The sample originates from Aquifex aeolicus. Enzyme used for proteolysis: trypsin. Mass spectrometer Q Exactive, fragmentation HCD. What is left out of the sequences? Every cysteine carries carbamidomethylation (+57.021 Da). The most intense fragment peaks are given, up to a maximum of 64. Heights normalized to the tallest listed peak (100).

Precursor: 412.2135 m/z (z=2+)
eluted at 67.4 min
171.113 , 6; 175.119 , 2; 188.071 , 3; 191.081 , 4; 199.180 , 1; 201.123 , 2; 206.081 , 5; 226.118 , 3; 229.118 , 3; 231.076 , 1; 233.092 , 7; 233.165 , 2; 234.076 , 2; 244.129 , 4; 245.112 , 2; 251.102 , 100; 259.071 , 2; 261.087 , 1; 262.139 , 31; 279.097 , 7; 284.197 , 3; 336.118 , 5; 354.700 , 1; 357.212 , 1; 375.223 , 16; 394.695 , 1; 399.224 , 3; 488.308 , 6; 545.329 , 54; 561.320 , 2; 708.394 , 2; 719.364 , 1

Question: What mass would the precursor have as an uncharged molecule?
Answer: 822.412 Da, which is the difference m/z − 1.00728 multiplied by 2.

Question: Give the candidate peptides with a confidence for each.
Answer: DYGLIDK
Match probability: 0.99

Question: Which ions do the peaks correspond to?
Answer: {"171.113": "internal GL", "201.123": "internal ID-CO", "229.118": "internal ID", "244.129": "y2-H2O", "245.112": "y2-NH3", "251.102": "a2", "261.087": "b2-H2O", "262.139": "y2", "279.097": "b2", "284.197": "internal GLI", "336.118": "b3", "354.700": "y6^2", "357.212": "y3-H2O", "375.223": "y3", "399.224": "internal GLID", "488.308": "y4", "545.329": "y5", "708.394": "y6"}

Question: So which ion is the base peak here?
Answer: m/z 251.102 is identified as a2, representing the first 2 residues (DY), charge 1+, minus CO.

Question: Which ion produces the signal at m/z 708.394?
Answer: m/z 708.394 is labelled y6, which refers to the last 6 residues (YGLIDK), charge 1+.